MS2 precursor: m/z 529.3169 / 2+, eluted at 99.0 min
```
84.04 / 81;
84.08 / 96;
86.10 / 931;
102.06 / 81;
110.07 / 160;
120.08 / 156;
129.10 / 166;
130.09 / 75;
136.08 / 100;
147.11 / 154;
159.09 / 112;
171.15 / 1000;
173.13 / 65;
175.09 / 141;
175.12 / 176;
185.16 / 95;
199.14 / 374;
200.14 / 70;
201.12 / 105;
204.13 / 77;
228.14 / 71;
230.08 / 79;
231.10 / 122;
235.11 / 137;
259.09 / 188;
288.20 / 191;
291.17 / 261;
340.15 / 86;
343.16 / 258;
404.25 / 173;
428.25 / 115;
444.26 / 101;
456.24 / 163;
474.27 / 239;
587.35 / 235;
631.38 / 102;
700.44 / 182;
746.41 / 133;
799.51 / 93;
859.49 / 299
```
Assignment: VVLDNIISGK 0.99
Mods: none
Monoisotopic mass: 1056.6179 Da
Intensity explained: 64%
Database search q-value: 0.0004
Neutral mass: 1056.619 Da
Stretches of unproven order: N5-I6
Ions assigned:
| m/z | ion |
|---|---|
| 171.15 | a2 |
| 86.10 | Imm-L/I |
| 199.14 | b2 |
| 859.49 | y8 |
| 291.17 | y3 |
| 343.16 | LDN internal |
| 404.25 | y4 |
| 129.10 | y1-H2O |
| 456.24 | LDNI internal |
| 147.11 | y1 |
| 746.41 | y7 |
| 428.25 | NIIS internal |
| 201.12 | IS internal |
| 631.38 | y6 |
| 84.08 | Imm-K-NH3 |
| 230.08 | DN internal |
| 204.13 | y2 |
| 130.09 | y1-NH3 |
| 228.14 | NI internal |
| 200.14 | NI-CO internal |
| 173.13 | IS-CO internal |

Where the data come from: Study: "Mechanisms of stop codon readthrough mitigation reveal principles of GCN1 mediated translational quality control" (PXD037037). Species in the dataset: Caenorhabditis elegans and Homo sapiens. The proteins had been digested by trypsin. MS2 spectra: HCD, acquired on Q Exactive HF.